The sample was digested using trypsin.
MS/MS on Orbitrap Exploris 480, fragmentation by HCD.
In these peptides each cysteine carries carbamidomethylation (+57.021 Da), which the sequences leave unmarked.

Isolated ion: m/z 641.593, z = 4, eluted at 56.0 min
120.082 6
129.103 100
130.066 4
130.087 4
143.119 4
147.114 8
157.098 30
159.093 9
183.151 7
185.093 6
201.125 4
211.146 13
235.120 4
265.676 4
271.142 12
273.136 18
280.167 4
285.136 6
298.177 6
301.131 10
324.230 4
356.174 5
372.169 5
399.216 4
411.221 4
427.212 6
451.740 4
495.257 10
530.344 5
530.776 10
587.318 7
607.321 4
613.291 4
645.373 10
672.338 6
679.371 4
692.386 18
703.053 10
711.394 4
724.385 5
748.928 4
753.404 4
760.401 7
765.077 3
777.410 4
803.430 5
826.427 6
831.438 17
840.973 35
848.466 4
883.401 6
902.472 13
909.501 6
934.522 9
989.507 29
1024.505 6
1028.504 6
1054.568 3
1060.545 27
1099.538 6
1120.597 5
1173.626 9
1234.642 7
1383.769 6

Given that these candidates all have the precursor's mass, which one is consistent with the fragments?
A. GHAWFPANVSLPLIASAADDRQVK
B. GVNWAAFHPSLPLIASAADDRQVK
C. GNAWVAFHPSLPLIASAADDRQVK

B, GVNWAAFHPSLPLIASAADDRQVK. b and y ions with a match: 18 for A, 24 for B and 20 for C.

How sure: 0.99
Ion assignments: 129.103 a2, 840.973 y16^2+, 157.098 b2, 989.507 y9, 1060.545 y10, 692.386 y13^2+, 273.136 int(NW-CO), 831.438 y7, 211.146 int(LP), 902.472 y8, 271.142 b3, 645.373 y5, 301.131 int(NW), 495.257 y9^2+, 703.053 y20^3+, 530.776 y10^2+, 1173.626 y11, 159.093 imm. W, 147.114 y1, 183.151 int(LP-CO), 760.401 y6, 587.318 y11^2+, 120.082 imm. F, 185.093 int(PS), 1383.769 y13, 298.177 int(PSL), 427.212 int(AAFH), 909.501 y17^2+, 285.136 int(FH), 372.169 int(NWA), 356.174 int(AFH), 530.344 y4, 265.676 y4^2+, 235.120 int(HP), 130.087 y1-NH3, 748.928 y14^2+, 201.125 int(SL), 280.167 int(PSL-H2O), 324.230 int(LPL), 679.371 y19^3+, 451.740 y8^2+, 765.077 y21^3+